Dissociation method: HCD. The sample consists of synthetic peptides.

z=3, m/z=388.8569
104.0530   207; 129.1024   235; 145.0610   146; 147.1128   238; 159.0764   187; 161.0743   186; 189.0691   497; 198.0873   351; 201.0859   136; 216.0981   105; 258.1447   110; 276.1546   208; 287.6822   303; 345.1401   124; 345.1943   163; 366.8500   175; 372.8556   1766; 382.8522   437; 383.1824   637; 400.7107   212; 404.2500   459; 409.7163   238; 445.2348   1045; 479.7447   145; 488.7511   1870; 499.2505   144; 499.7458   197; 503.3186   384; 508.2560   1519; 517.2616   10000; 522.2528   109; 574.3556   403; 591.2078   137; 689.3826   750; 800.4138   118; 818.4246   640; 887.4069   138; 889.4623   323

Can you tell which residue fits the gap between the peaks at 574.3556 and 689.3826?
Gap of 115.0270 observed, consistent with residue mass 115.0269 for aspartate (D).

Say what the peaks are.
y1 147.1128, y2 276.1546, y3 404.2500, y4 503.3186, y5 574.3556, y5²⁺ 287.6822, y6 689.3826, y6²⁺ 345.1943, y7 818.4246, y7²⁺ 409.7163, y8 889.4623, y8²⁺ 445.2348, y9²⁺ 488.7511, y10²⁺ 517.2616, b2 189.0691, b6 591.2078, y1-H2O 129.1024, y2-H2O 258.1447, y7-H2O 800.4138, y7-H2O²⁺ 400.7107, y9-H2O²⁺ 479.7447, y10-H2O²⁺ 508.2560, a2 161.0743, precursor-H2O³⁺ 382.8522, precursor-NH3³⁺ 383.1824, internal-GS 145.0610, internal-SA 159.0764, internal-GSA-H2O 198.0873, internal-AE 201.0859, internal-GSA 216.0981, internal-GSAE 345.1401, immonium M 104.0530

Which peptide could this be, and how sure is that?
MGSAEDAVKEK
Probability correct: 99%
Lower-ranked matches: n/a

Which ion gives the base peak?
The ion observed at m/z 517.2616 is y10²⁺. It represents the last 10 residues (GSAEDAVKEK), charge 2+.